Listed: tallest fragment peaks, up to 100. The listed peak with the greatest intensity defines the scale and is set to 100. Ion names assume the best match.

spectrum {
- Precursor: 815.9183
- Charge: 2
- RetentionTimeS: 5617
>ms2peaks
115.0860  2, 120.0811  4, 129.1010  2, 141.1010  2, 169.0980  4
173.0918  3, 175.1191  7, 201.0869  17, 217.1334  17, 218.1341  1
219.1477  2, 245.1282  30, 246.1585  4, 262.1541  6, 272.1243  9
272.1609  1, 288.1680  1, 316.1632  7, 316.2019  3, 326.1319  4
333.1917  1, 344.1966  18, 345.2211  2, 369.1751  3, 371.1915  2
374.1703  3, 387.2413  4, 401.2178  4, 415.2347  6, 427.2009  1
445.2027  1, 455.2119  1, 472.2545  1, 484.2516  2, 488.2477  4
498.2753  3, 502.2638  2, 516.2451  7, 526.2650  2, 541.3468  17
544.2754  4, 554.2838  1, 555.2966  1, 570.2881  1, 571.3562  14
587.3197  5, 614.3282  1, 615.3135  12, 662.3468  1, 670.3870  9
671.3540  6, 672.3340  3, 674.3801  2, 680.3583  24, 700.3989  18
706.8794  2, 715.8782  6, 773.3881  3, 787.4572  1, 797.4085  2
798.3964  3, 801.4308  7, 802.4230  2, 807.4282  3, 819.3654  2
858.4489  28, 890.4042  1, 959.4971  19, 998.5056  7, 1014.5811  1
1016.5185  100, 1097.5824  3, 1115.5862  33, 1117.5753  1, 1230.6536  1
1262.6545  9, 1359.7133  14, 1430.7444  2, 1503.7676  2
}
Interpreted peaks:
175.12	y1 +R
246.16	y2 +A
345.22	y3 +V
541.35	y5 +PV
670.39	y6 +E
801.43	y7 +M
858.45	y8 +G
959.50	y9 +T
1016.52	y10 +G
1115.59	y11 +V
1262.65	y12 +F
1359.71	y13 +P
680.36	y13++
1430.74	y14 +A
715.88	y14++
201.09	b2 +AE
272.12	b3 +A
369.18	b4 +P
516.25	b5 +F
615.31	b6 +V
672.33	b7 +G
773.39	b8 +T
998.51	y10-H2O
1097.58	y11-H2O
671.35	y13-H2O++
173.09	a2
488.25	a5
587.32	a6
141.10	int AP-CO
169.10	int AP
217.13	int PF-CO
245.13	int PF
316.16	int APF
344.20	int PFV
401.22	int PFVG
415.23	int APFV
502.26	int PFVGT
120.08	immonium F
218.13	int PF-CO isotope
Sequence: AEAPFVGTGMEPVVAR
Confidence: 99%
Mods: none
Monoisotopic mass: 1629.8185 Da
Error: +2.2 ppm
Cleavages seen: 13 of 15
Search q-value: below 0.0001

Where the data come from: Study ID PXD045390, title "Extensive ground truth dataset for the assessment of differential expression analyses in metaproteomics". Protease for the digest: trypsin. Fragmentation: HCD; instrument: Orbitrap Exploris 480.